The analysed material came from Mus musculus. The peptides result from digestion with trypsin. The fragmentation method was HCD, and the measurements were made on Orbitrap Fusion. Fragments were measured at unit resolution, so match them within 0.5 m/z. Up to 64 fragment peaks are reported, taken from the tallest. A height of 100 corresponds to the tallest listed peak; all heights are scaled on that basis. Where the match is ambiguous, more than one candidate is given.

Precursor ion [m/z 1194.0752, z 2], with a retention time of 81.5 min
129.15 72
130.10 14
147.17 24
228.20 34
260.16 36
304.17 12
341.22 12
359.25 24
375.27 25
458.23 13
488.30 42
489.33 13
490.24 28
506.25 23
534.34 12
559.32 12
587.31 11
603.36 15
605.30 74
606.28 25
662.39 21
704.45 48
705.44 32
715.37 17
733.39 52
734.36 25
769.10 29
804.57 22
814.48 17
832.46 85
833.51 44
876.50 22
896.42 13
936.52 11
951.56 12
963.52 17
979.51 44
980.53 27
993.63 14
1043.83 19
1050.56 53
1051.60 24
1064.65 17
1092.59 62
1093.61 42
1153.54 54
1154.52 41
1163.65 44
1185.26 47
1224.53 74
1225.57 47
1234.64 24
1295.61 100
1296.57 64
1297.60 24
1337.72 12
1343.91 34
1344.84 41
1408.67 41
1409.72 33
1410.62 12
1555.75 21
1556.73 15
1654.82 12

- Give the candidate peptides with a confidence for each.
  VKFDDGAVFLAACSSGDTDEVLK 99%

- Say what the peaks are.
  129.15 is y1-H2O, 147.17 is y1, 228.20 is b2, 260.16 is y2, 341.22 is y3-H2O, 359.25 is y3, 375.27 is b3, 488.30 is y4, 489.33 is y4 13C, 490.24 is b4, 587.31 is b5-H2O, 603.36 is y5, 605.30 is b5, 606.28 is b5 13C, 662.39 is b6, 704.45 is y6, 715.37 is b7-H2O, 733.39 is b7, 734.36 is b7 13C, 814.48 is b8-H2O, 832.46 is b8, 833.51 is b8 13C, 876.50 is y8, 951.56 is a9, 963.52 is y9, 979.51 is b9, 980.53 is b9 13C, 1050.56 is y10, 1051.60 is y10 13C, 1064.65 is a10, 1092.59 is b10, 1093.61 is b10 13C, 1153.54 is y11, 1154.52 is y11 13C, 1163.65 is b11, 1185.26 is precursor-H2O++, 1224.53 is y12, 1225.57 is y12 13C, 1234.64 is b12, 1295.61 is y13, 1296.57 is y13 13C, 1337.72 is b13, 1408.67 is y14, 1409.72 is y14 13C, 1555.75 is y15, 1556.73 is y15 13C, 1654.82 is y16

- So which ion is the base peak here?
  Ion: y13. m/z: 1295.61. Corresponds to the last 13 residues (AACSSGDTDEVLK), charge 1+.